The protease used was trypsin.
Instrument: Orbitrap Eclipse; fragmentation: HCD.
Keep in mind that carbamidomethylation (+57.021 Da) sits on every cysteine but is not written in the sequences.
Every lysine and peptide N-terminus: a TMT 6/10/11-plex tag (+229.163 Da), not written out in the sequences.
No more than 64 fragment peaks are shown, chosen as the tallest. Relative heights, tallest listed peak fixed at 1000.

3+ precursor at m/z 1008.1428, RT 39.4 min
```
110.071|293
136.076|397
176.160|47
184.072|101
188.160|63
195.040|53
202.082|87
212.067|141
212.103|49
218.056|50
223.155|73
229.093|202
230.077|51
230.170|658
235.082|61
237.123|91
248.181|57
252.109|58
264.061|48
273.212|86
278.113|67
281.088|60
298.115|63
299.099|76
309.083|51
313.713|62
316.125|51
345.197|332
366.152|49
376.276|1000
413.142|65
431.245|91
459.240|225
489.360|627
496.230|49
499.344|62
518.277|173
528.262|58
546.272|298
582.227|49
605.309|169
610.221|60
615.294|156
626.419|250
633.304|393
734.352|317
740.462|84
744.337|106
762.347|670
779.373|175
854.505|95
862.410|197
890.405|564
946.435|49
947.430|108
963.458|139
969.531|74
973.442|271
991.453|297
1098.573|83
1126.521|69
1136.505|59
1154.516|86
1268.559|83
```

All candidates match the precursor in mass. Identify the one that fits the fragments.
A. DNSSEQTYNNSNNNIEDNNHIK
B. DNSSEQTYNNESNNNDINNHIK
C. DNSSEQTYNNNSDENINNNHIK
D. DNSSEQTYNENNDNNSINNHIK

A - DNSSEQTYNNSNNNIEDNNHIK. Matched b and y fragment ions: 17 for A, 15 for B, 15 for C and 15 for D.

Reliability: confident, 99%
Fragment matches:
  110.071 imm(H)
  136.076 imm(Y)
  184.072 internal NS-H2O
  202.082 internal NS
  229.093 internal NN
  230.077 internal DN
  230.170 intact tag
  252.109 internal NH
  278.113 internal YN
  298.115 internal NNS-H2O
  313.713 y3^2
  316.125 internal NNS
  345.197 b1
  366.152 internal NNH
  376.276 y1
  431.245 a2
  459.240 b2
  489.360 y2
  518.277 a3
  528.262 b3-H2O
  546.272 b3
  605.309 a4
  615.294 b4-H2O
  626.419 y3
  633.304 b4
  734.352 a5
  740.462 y4
  744.337 b5-H2O
  762.347 b5
  854.505 y5
  862.410 a6
  890.405 b6
  963.458 a7
  969.531 y6
  973.442 b7-H2O
  991.453 b7
  1098.573 y7
  1126.521 a8
  1136.505 b8-H2O
  1154.516 b8
  1268.559 b9